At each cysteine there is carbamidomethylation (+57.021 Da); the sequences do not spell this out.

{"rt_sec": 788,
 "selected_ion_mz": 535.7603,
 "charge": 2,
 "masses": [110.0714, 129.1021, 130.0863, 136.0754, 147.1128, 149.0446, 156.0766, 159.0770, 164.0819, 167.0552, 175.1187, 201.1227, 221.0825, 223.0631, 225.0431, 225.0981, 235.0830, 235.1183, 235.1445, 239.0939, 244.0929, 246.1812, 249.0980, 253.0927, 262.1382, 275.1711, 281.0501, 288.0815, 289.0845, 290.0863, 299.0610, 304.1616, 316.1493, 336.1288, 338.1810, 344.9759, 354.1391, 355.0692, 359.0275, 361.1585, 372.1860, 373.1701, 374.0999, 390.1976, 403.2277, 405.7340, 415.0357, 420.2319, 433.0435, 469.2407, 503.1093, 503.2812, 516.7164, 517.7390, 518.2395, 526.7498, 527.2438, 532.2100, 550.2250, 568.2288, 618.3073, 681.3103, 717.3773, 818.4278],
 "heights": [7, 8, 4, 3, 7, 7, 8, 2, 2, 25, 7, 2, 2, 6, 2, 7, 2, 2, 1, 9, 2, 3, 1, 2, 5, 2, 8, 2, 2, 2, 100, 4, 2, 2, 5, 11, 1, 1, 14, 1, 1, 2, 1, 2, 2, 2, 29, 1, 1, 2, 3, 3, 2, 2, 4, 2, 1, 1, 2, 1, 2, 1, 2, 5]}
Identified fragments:
mz,ion
110.0714,imm H
129.1021,y1-H2O
130.0863,y1-NH3
147.1128,y1
225.0981,a2
235.0830,b2-H2O
253.0927,b2
262.1382,y2
336.1288,b3-H2O
354.1391,b3
372.1860,y3-H2O
373.1701,y3-NH3
390.1976,y3
469.2407,y8-H2O²⁺
503.2812,y4
526.7498,prec-H2O²⁺
527.2438,prec-NH3²⁺
550.2250,b5-H2O
568.2288,b5
618.3073,y5
681.3103,b6
717.3773,y6
818.4278,y7
Top candidate: N[Deamidated]HTVDIQDK
Confidence in the match: secure, 99%
Other possibilities: none close
Calculated mass: 1069.5040 Da
Precursor error: +1.9 ppm
Backbone bonds with an ion: 7 of 8
Precursor neutral mass: 1069.506 Da
Residues whose order the peaks leave open: N1-H2

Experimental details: Digestion enzyme: trypsin. The measurements used Q Exactive as the mass spectrometer and HCD for fragmentation.